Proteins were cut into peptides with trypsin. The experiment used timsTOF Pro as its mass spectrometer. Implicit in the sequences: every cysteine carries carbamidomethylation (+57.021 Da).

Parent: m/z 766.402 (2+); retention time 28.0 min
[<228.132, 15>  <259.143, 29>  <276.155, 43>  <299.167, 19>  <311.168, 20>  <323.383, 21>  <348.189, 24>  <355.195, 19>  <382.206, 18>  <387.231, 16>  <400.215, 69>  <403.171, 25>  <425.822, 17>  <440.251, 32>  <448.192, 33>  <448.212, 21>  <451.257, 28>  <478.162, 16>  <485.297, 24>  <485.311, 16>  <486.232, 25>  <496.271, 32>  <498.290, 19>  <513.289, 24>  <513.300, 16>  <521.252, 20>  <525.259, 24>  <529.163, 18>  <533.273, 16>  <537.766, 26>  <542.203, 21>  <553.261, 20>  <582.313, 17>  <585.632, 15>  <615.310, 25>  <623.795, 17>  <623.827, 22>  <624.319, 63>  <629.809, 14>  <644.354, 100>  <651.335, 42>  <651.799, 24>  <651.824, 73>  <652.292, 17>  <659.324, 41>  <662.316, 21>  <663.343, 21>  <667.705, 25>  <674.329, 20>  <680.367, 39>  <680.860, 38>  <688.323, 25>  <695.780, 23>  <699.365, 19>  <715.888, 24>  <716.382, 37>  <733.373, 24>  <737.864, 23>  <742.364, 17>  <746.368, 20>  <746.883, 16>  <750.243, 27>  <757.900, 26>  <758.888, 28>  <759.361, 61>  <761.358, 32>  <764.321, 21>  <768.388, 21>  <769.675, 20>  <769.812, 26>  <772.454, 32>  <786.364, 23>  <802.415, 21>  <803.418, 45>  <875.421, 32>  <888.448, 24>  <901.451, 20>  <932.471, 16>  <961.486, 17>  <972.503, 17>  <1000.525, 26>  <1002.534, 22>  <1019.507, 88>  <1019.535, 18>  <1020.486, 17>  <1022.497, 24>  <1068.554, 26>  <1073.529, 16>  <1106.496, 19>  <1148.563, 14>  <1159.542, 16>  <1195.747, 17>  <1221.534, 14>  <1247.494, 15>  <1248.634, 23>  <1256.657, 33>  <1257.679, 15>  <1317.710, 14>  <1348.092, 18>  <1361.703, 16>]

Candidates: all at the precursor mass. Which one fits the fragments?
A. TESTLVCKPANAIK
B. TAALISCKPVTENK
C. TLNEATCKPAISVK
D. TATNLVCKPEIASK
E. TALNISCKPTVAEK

Choose E, TALNISCKPTVAEK. The b and y ion matches total 2 for A, 2 for B, 1 for C, 6 for D and 12 for E.

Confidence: very strong
Fragment assignments:
- 276.155: y(2)+
- 644.354: y(6)+
- 772.454: y(7)+
- 932.471: y(8)+
- 1019.507: y(9)+
- 623.827: y(11)++
- 680.367: y(12)++
- 715.888: y(13)++
- 400.215: b(4)+
- 513.300: b(5)+
- 888.448: b(8)+
- 1256.657: b(12)+
- 615.310: y(11)-NH3++
- 382.206: b(4)-H2O+
- 496.271: b(5)-NH3+
- 582.313: b(6)-H2O+
- 742.364: b(7)-H2O+
- 1068.554: b(10)-H2O+
- 757.900: parent-NH3++
- 299.167: internal ALN